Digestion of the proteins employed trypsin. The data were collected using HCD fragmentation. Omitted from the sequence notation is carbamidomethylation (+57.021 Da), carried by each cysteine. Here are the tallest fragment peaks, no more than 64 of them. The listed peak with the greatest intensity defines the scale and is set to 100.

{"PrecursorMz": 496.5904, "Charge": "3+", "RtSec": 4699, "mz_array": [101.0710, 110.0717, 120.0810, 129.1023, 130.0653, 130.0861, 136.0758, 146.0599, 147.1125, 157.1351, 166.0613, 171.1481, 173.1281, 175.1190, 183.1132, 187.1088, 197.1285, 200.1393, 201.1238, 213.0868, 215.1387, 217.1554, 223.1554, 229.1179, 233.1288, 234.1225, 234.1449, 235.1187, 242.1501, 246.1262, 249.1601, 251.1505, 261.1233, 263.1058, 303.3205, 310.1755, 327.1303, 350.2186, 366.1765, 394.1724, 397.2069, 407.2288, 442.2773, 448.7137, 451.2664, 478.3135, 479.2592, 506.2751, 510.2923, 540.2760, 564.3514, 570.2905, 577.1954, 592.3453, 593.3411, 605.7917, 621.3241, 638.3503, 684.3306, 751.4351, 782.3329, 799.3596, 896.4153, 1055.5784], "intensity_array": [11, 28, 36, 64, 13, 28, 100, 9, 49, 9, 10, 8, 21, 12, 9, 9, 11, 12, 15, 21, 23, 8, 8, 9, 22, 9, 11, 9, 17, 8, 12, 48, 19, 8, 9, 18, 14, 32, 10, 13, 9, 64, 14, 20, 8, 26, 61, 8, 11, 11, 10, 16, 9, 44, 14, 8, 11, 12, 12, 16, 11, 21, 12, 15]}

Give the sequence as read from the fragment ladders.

The neutral mass is 1486.749 Da for the 3+ precursor at m/z 496.5904.

y ladder as read from the C-terminus, with water plus a proton (19.018) as the base:
y1 147.1125: +128.0947 = K
y2 310.1755: +163.0630 = Y
y3 407.2288: +97.0533 = P
y4 570.2905: +163.0617 = Y
y5 684.3306: +114.0401 = N
y6 799.3596: +115.0290 = D
y7 896.4153: +97.0557 = P
The whole peptide (MH+) lies 591.34 above the last y ion, matching residues not identified by this step

b series | from N-terminus | start H+ (1.007):
b2 251.1505: +250.1432 = maybe H + L/I; order not shown
b3 350.2186: +99.0681 = V
b4 479.2592: +129.0406 = E
b5 592.3453: +113.0861 = L/I

What the steps support is <250.1432>VELPDNYPYK; they leave the rest open. Mass does not tell L from I, so L stands for either.

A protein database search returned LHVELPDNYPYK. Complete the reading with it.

250.1432 Da is LH, whose residues add up to 250.143.
Whole peptide: calculated 1486.746 Da, measured 1486.749.

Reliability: confident, 99%
Labelled peaks: 147.1125 (y1 +K), 310.1755 (y2 +Y), 407.2288 (y3 +P), 570.2905 (y4 +Y), 684.3306 (y5 +N), 799.3596 (y6 +D), 896.4153 (y7 +P), 448.7137 (y7^2), 251.1505 (b2 +LH), 350.2186 (b3 +V), 479.2592 (b4 +E), 592.3453 (b5 +L), 129.1023 (y1-H2O), 130.0861 (y1-NH3), 782.3329 (y6-NH3), 223.1554 (a2), 451.2664 (a4), 564.3514 (a5), 201.1238 (int. VE-CO), 213.0868 (int. PD), 229.1179 (int. VE), 233.1288 (int. YP-CO), 261.1233 (int. YP), 327.1303 (int. PDN), 366.1765 (int. HVE), 110.0717 (H immonium), 136.0758 (Y immonium)